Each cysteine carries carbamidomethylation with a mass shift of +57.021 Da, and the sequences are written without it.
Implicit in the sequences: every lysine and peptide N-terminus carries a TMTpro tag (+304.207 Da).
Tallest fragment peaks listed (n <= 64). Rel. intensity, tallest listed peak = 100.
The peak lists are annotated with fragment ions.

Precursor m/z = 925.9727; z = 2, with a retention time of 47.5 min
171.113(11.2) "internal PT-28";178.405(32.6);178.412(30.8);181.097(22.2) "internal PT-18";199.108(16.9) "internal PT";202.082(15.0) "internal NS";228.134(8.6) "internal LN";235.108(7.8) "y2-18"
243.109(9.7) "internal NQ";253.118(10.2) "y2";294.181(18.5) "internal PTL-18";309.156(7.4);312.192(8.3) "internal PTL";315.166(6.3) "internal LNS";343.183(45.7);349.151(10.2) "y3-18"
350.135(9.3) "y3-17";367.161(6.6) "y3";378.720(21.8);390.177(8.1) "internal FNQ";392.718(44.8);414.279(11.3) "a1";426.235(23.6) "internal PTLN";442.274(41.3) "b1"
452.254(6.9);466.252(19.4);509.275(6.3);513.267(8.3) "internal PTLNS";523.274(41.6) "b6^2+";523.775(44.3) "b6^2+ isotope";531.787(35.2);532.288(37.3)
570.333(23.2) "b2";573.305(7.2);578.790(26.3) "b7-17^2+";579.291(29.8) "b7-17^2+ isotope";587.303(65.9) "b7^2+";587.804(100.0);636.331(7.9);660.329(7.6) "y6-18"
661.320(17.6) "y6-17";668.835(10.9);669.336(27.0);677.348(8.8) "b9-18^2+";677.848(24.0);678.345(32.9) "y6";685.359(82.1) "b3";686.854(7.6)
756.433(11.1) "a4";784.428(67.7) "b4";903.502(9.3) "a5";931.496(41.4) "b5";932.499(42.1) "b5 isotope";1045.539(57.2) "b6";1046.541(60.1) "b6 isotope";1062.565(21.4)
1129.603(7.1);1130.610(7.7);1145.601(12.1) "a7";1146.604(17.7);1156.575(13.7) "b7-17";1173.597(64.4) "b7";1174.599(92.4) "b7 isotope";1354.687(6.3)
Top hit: HQDVFNQPTLNSF
ID confidence: 99%
Other possibilities: none close
PTMs: only the fixed ones | Chemical formula: C77[13C]7H124N20[15N]2O25 | Monoisotopic mass: 1849.9284 Da | Share of listed intensity explained: 67% | Bond coverage: 9 of 12 | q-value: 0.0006 | From protein: Fumarylacetoacetase (FAH, P16930) | Residues: 58-70 | Taxon: Homo sapiens | Precursor neutral mass: 1849.931 Da | Specificity: one end was not made by the enzyme | Stretches of unproven order: P8-L10, S12-F13

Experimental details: Organism of origin: Homo sapiens. Experimental condition: strain: HCT116; material: cell lysate; extract: soluble fraction after 48-58 °C heat gradient; multiplexed treatments: water control, O-acetyl-ADP-ribose, ADP-ribose, nicotinamide, NAD, AMP (1 mM each). Digestion protease: trypsin. Peptides were fragmented with HCD and the spectra were recorded on Orbitrap Fusion Lumos.